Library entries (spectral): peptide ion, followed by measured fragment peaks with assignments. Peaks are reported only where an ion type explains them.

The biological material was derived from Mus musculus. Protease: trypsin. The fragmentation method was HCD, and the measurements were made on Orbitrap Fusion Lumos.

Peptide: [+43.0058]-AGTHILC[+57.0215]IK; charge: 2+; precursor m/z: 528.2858
129.102 = 100 [y1-H2O+]
130.086 = 33 [y1-NH3+]
147.113 = 74 [y1+]
260.196 = 28 [y2+]
392.229 = 79 [y6++]
410.177 = 30 [b4+]
420.225 = 40 [y3+]
442.758 = 28 [y7++]
471.266 = 53 [y8++]
519.772 = 41 [precursor-NH3++]
533.312 = 70 [y4+]
636.355 = 21 [b6+]
646.395 = 47 [y5+]
783.459 = 40 [y6+]
Estimated confidence: 0.85

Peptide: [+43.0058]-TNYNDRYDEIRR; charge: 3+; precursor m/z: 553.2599
136.075 = 13 [Y immonium]
145.060 = 8 [b1+]
175.119 = 32 [y1+]
222.655 = 43 [y3++]
241.093 = 10 [b2-H2O+]
287.177 = 48 [y4++]
495.756 = 9 [y7-NH3++]
504.276 = 13 [y7++]
547.260 = 19 [precursor-H2O+++]
547.585 = 100 [precursor-NH3+++]
610.292 = 18 [y9-NH3++]
618.810 = 14 [y9++]
691.826 = 21 [y10-NH3++]
700.342 = 21 [y10++]
748.346 = 9 [y11-H2O++]
748.849 = 29 [y11-NH3++]
757.359 = 26 [y11++]
807.345 = 14 [b6+]
1068.386 = 8 [b8-NH3+]
1085.423 = 17 [b8+]
1214.458 = 7 [b9+]
Estimated confidence: 0.90